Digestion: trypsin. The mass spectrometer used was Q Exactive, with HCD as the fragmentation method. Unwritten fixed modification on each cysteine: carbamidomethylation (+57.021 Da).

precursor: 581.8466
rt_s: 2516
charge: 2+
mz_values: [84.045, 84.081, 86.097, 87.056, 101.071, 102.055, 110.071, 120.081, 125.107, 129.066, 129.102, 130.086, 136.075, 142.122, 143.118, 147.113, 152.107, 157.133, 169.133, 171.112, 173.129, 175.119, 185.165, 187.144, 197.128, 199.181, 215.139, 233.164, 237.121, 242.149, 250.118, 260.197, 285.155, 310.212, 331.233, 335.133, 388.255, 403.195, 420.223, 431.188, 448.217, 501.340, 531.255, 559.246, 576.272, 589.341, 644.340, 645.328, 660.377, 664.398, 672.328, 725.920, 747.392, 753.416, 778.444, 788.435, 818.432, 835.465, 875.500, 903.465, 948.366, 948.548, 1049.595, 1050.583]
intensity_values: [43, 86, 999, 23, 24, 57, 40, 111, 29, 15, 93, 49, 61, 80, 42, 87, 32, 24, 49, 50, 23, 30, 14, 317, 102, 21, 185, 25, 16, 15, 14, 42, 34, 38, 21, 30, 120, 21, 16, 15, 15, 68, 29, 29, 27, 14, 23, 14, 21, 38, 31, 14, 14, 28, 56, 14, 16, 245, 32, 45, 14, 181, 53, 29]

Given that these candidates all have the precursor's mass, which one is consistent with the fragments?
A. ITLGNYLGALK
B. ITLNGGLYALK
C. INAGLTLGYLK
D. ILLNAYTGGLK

A fits best. b and y ion matches: 11 for A, 8 for B, 3 for C and 3 for D.

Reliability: 0.99
Interpreted peaks:
y1 +K 147.113
y2 +L 260.197
y3 +A 331.233
y4 +G 388.255
y5 +L 501.340
y6 +Y 664.398
y7 +N 778.444
y8 +G 835.465
y9 +L 948.548
y10 +T 1049.595
b2 +IT 215.139
y1-18 129.102
y1-17 130.086
y8-17 818.432
b2-18 197.128
b3-18 310.212
b6-18 644.340
b6-17 645.328
a2 187.144
internal-GA-28 101.071
internal-GA 129.066
internal-LG-28 143.118
internal-LG 171.112
internal-LGA 242.149
internal-LGN 285.155
internal-GNY 335.133
internal-LGNY 448.217
immonium K-17 84.081
immonium L/I 86.097
immonium N 87.056
immonium Y 136.075